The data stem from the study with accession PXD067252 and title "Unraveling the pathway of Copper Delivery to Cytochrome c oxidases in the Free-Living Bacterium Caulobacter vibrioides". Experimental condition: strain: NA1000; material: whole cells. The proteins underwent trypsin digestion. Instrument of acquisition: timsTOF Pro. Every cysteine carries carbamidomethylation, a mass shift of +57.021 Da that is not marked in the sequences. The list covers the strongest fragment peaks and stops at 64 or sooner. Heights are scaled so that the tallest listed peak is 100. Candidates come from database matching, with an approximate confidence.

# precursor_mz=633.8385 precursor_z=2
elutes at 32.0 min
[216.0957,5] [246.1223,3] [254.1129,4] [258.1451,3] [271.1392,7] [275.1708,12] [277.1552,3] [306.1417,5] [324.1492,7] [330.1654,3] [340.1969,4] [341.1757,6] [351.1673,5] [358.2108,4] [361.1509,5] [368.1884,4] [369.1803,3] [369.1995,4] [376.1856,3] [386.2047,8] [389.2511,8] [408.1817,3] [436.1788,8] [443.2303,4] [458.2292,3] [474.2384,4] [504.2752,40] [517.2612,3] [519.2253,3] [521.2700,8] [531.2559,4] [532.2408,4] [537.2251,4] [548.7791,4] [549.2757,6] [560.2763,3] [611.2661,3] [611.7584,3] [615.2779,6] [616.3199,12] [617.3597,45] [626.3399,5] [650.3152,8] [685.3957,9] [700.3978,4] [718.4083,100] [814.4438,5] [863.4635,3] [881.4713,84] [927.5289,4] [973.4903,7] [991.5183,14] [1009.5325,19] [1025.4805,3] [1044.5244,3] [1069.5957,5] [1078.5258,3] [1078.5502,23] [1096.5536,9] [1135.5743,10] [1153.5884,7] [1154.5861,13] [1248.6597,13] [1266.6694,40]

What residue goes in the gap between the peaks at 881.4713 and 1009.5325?
The two peaks differ by 128.0612; this matches glutamine (Q), residue mass 128.0586.

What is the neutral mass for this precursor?
Mass (neutral) 1265.662 Da, computed as (m/z − 1.00728) × 2.

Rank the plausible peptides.
LGSQYTIDTLR
ID confidence: almost certain

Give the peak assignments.
718.4083 y6, 881.4713 y7, 617.3597 y5, 1266.6694 precursor, 504.2752 y4, 1078.5502 y9-18, 1009.5325 y8, 991.5183 y8-18, 1135.5743 y10-18, 1096.5536 y9, 386.2047 b4, 389.2511 y3, 521.2700 a5, 650.3152 b6, 1153.5884 y10, 549.2757 b5, 532.2408 b5-17, 531.2559 b5-18, 548.7791 y9^2+, 700.3978 y6-18, 368.1884 b4-18, 358.2108 a4, 369.1803 b4-17, 258.1451 b3, 330.1654 int TID, 863.4635 y7-18

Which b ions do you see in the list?
b3, b4, b5 and b6.

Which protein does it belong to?
Probable nicotinate-nucleotide adenylyltransferase (nadD, A0A0H3CBV3), residues 105 to 115.

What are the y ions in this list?
y3, y4, y5, y6, y7, y8, y9 and y10.